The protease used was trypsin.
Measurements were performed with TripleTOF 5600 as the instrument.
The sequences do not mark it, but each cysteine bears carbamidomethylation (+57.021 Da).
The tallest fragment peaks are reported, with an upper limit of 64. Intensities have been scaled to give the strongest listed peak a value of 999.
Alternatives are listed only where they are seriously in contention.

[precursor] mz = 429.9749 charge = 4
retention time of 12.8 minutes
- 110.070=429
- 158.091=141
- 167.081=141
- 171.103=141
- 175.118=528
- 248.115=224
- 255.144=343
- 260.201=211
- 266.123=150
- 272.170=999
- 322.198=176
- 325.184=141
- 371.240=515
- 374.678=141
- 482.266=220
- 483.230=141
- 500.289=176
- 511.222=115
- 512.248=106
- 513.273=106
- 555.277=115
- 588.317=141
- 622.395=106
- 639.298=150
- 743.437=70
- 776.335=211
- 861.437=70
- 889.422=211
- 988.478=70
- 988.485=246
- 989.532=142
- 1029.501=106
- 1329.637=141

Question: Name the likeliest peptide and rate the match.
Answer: GSTQHQHLVQTEVPR
Assignment confidence: high
Other candidates: none

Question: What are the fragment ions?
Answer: 175.118 is y1, 272.170 is y2, 371.240 is y3, 511.222 is b5, 776.335 is b7, 889.422 is b8, 988.485 is b9, 158.091 is y1-NH3, 255.144 is y2-NH3, 482.266 is y4-H2O, 483.230 is a5, 266.123 is QH internal, 110.070 is immonium H

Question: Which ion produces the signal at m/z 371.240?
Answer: The peak at m/z 371.240 is the ion y3, which here means the last 3 residues (VPR), charge 1+.

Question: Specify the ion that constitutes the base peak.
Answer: It is y2 at m/z 272.170: the last 2 residues (PR), charge 1+.